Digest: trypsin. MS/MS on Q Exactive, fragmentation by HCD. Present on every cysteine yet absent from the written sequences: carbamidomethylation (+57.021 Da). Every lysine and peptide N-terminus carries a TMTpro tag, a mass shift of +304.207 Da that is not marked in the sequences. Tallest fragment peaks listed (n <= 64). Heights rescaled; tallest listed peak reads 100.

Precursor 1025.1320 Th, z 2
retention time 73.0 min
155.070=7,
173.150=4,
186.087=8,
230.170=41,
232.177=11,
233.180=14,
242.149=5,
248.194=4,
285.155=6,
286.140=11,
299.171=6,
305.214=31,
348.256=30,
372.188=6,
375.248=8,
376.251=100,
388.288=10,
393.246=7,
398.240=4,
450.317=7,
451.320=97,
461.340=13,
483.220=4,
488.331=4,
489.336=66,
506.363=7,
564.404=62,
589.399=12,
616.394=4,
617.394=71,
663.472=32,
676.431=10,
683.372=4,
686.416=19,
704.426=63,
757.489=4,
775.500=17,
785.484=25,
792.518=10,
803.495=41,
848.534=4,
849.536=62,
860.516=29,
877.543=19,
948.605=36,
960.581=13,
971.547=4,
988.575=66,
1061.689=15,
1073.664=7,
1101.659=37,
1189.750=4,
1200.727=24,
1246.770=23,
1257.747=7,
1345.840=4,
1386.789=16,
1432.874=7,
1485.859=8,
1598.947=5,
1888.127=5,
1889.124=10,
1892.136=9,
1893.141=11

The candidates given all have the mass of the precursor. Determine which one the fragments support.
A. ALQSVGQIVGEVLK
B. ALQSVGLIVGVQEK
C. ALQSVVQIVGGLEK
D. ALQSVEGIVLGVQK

Candidate A: ALQSVGQIVGEVLK. How many b and y ions match? 24 for A, 12 for B, 10 for C and 10 for D.

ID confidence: 99%
Peak assignments:
451.320 y1+
564.404 y2+
663.472 y3+
792.518 y4+
849.536 y5+
948.605 y6+
1061.689 y7+
1189.750 y8+
1246.770 y9+
1345.840 y10+
1432.874 y11+
376.251 b1+
489.336 b2+
617.394 b3+
704.426 b4+
803.495 b5+
860.516 b6+
988.575 b7+
1101.659 b8+
1200.727 b9+
1257.747 b10+
1386.789 b11+
1485.859 b12+
1598.947 b13+
686.416 b4-H2O+
785.484 b5-H2O+
971.547 b7-NH3+
348.256 a1+
461.340 a2+
589.399 a3+
676.431 a4+
775.500 a5+
960.581 a7+
1073.664 a8+
186.087 GQ internal
242.149 LQ internal
285.155 VGQ internal
286.140 VGE internal
299.171 GQI internal
372.188 QSVG internal
398.240 VGQI internal
305.214 whole tag